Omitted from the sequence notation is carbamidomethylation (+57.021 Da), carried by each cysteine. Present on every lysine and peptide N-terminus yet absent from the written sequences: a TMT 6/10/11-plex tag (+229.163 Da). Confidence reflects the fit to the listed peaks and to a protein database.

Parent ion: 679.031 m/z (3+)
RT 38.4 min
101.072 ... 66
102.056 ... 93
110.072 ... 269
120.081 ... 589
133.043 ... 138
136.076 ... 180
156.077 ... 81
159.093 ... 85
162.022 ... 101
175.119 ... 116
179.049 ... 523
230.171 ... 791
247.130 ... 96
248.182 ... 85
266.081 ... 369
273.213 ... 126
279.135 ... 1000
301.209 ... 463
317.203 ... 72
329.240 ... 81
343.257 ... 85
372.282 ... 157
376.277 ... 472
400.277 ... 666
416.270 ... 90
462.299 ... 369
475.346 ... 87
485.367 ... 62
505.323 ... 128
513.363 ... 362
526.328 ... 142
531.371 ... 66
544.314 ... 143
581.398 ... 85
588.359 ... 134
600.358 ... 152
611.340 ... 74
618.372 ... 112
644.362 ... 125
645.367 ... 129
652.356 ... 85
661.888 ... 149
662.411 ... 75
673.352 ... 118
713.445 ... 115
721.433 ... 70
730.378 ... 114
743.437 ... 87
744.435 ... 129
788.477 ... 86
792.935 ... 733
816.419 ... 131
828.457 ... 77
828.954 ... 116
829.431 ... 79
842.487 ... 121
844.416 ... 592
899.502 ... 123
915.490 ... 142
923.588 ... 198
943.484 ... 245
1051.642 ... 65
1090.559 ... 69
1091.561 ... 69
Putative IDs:
1. VIRPLDQPSSFDATPY, probability 99%
PTMs: only the fixed ones | Theoretical neutral mass: 2034.0625 Da | Intensity explained: 38% | Cleavages seen: 8 of 15 | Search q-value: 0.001 | Protein match: Cullin-associated NEDD8-dissociated protein 1 (CAND1, Q86VP6) | Location: 549-564 | Specificity: one end was not made by the enzyme | Residues the ladder does not order: I2-D6, P8-S9, F11-D12, P15-Y16
Peak assignments:
m/z 101.072: imm. Q
m/z 120.081: imm. F
m/z 136.076: imm. Y
m/z 230.171: intact tag
m/z 279.135: y2
m/z 329.240: b1
m/z 462.299: b6^2
m/z 526.328: b7^2
m/z 581.398: b3-NH3
m/z 618.372: b9^2
m/z 661.888: b10^2
m/z 673.352: precursor-NH3^3
m/z 792.935: b12^2
m/z 828.457: b13^2
m/z 828.954: b13^2 M+1
m/z 923.588: b6
m/z 1051.642: b7

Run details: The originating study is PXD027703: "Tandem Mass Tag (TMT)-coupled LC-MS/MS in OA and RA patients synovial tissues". Taxonomy: Homo sapiens. Conditions of this sample: run type: fraction series; material: synovial tissue; mixed groups: rheumatoid arthritis pools and osteoarthritis pools; extract: high pH reversed-phase peptide fraction. The sample was digested using trypsin. Mass spectrometer: Q Exactive. Fragmentation method: HCD.